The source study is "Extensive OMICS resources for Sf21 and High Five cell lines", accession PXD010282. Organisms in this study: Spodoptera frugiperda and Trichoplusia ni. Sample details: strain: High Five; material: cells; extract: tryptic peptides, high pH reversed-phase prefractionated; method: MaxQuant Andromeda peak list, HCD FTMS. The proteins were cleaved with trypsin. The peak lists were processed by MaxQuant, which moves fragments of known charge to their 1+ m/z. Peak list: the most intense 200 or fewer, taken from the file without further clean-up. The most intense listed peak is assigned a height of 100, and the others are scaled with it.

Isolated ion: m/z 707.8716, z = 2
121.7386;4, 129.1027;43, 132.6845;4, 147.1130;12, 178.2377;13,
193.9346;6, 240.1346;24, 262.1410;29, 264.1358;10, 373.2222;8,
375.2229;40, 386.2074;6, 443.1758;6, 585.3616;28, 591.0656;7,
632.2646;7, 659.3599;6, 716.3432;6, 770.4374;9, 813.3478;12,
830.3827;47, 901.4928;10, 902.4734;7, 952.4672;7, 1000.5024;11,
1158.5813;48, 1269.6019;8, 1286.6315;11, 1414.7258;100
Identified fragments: y(1)-H2O (129.1027), y(1) (147.1130), b(2)-NH3 (240.1346), y(2) (262.1410), y(3) (375.2229), b(3) (386.2074), y(5) (585.3616), b(6) (716.3432), y(7) (770.4374), b(7)-NH3 (813.3478), b(7) (830.3827), y(8) (901.4928), y(10) (1158.5813), y(11)-NH3 (1269.6019), y(11) (1286.6315)
Suggested sequence: KQEQMANPILDK (prob. 0.99)
PTMs: none
Elemental formula: C60H103N17O20S
Precursor error: +0.0 ppm
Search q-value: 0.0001
Order not shown by the fragments: P8-I9